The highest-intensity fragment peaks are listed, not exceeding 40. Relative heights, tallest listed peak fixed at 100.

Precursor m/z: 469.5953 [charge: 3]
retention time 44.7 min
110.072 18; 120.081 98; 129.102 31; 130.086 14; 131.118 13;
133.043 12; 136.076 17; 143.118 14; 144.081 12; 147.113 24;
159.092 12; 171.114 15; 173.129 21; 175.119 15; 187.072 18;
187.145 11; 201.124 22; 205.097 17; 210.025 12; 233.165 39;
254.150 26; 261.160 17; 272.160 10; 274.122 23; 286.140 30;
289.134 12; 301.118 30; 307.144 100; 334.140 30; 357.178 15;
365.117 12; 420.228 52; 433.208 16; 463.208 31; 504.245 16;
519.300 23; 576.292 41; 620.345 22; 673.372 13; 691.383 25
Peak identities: y_1 147.113; y_2 307.144; y_3 420.228; y_4 519.300; y_5 620.345; y_6 691.383; b_2 261.160; y_1-H2O 129.102; y_1-NH3 130.086; y_2-H2O 289.134; y_6-H2O 673.372; a_2 233.165; internal VA-CO 143.118; internal VA 171.114; internal TV-CO 173.129; internal GE 187.072; internal TV 201.124; internal FG 205.097; internal VAT-H2O 254.150; internal VAT 272.160; internal IC(cam) 274.122; internal GEV 286.140; internal FGE 334.140; internal GEVA 357.178; internal FGEV 433.208; imm. F 120.081; imm. C(cam) 133.043
Hits: {"IFGEVAVATVIC(cam)K": 0.99}
Calculated monoisotopic mass: 1405.7639 Da; Explained intensity: 75%; Bonds covered: 7 of 12; Protein's organism: Homo sapiens; Neutral mass: 1405.764 Da

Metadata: Sample origin: Homo sapiens. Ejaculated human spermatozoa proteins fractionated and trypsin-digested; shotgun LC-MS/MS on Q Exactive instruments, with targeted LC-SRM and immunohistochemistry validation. Conditions of this sample: material: ejaculated spermatozoa. Enzymatic digestion was performed using trypsin. Fragmentation was carried out by HCD.